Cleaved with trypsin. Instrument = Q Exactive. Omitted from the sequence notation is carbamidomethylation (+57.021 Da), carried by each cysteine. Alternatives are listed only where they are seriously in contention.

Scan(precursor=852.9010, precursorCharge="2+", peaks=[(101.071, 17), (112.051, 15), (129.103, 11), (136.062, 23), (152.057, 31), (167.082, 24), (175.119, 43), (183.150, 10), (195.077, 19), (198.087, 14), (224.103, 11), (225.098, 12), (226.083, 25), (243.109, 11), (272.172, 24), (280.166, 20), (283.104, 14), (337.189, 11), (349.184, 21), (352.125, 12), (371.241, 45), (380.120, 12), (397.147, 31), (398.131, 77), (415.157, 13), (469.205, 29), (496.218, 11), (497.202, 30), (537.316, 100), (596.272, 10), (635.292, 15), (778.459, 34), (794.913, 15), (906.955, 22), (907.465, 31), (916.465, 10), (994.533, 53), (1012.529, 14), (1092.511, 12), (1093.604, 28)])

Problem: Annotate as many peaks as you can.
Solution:
y(1) +R: 175.119
y(3) +PV: 371.241
y(5) +PS(+79.97): 635.292
y(10): 1092.511
b(2) +QN: 243.109
b(4) +GD: 415.157
y(5)-H3PO4: 537.316
y(8)-H3PO4: 778.459
y(10)-H3PO4: 994.533
y(11)-H3PO4: 1093.604
b(2)-H2O: 225.098
b(2)-NH3: 226.083
b(3)-NH3: 283.104
b(4)-H2O: 397.147
b(4)-NH3: 398.131
b(5)-H2O: 496.218
b(5)-NH3: 497.202
b(6)-NH3: 596.272
a(1): 101.071

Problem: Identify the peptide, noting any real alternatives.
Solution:
1) QNGDVVSEGALPS(+79.97)PVR [99%]

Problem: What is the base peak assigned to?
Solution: The ion y(5)-H3PO4 gives the peak at m/z 537.316; it corresponds to the last 5 residues (PSPVR), charge 1+ after loss of phosphoric acid.

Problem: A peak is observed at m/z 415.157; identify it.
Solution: mz=415.157; ion=b(4); description=the first 4 residues (QNGD), charge 1+